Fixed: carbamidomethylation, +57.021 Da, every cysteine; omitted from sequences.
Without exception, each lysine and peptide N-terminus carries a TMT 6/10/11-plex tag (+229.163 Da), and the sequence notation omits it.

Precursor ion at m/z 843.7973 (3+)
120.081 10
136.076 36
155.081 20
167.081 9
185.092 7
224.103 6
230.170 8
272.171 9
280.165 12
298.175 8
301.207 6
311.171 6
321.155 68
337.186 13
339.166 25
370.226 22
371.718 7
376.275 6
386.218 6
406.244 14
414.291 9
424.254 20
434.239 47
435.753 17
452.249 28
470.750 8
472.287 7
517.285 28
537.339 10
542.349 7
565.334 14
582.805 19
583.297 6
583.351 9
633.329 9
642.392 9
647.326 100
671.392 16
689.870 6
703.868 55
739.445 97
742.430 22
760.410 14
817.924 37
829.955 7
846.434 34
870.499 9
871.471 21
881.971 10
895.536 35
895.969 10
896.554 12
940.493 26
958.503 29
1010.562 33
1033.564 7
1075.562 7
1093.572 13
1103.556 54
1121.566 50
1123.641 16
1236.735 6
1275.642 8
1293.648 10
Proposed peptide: RENAAVYMELLDGVPGLSLPR [0.99]
Theoretical neutral mass: 2528.3624 Da | Error: +3.0 ppm | Share of listed intensity explained: 55% | Cleavages seen: 13 of 20 | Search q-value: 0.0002
Matched peaks:
- 272.171: y2 +PR
- 472.287: y4 +SL
- 642.392: y6 +GL
- 739.445: y7 +P
- 370.226: y7++
- 895.536: y9 +GV
- 1010.562: y10 +D
- 1123.641: y11 +L
- 1236.735: y12 +L
- 386.218: b5++
- 870.499: b6 +V
- 435.753: b6++
- 1033.564: b7 +Y
- 517.285: b7++
- 582.805: b8++ +M
- 1293.648: b9 +E
- 647.326: b9++
- 703.868: b10++ +L
- 760.410: b11++ +L
- 817.924: b12++ +D
- 846.434: b13++ +G
- 895.969: b14++ +V
- 871.471: y16-NH3++
- 1275.642: b9-H2O
- 155.081: PG internal
- 280.165: SLP-H2O internal
- 298.175: SLP internal
- 311.171: GVPG internal
- 565.334: PGLSLP internal
- 136.076: Imm-Y
- 230.170: whole tag

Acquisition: The specimen is from Oceanidesulfovibrio marinus. Experimental condition: run type: fraction series; strain: CS1; material: cells. The digesting enzyme was trypsin. How were the spectra acquired? On Q Exactive Plus, using HCD.